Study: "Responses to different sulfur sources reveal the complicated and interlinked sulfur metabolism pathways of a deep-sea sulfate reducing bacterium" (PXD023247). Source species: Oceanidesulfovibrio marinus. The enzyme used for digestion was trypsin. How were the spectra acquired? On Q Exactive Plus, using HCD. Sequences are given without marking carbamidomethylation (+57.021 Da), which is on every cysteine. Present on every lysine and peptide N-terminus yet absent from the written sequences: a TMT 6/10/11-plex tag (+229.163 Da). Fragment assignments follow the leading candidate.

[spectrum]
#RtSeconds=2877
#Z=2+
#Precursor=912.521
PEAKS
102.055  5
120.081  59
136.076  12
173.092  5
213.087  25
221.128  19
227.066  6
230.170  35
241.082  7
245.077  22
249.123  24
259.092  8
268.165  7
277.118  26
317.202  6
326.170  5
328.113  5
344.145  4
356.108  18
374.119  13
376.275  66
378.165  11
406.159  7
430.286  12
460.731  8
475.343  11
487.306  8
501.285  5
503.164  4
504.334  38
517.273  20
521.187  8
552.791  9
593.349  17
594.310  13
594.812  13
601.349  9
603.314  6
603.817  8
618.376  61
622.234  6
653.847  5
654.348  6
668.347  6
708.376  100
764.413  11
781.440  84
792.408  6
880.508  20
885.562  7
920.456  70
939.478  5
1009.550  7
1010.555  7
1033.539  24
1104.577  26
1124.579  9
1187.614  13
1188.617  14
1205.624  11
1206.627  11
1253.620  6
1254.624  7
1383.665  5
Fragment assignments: 376.275 [y1 +K] | 475.343 [y2 +V] | 885.562 [y6] | 501.285 [b3 +N[Deamidated]GV] | 792.408 [b6 +YAG] | 939.478 [b7 +F] | 317.202 [a1] | 764.413 [a6] | 120.081 [Imm-F] | 136.076 [Imm-Y] | 230.170 [whole tag]
Sequence: N[Deamidated]GVYAGFPVVDVK (prob. 0.30)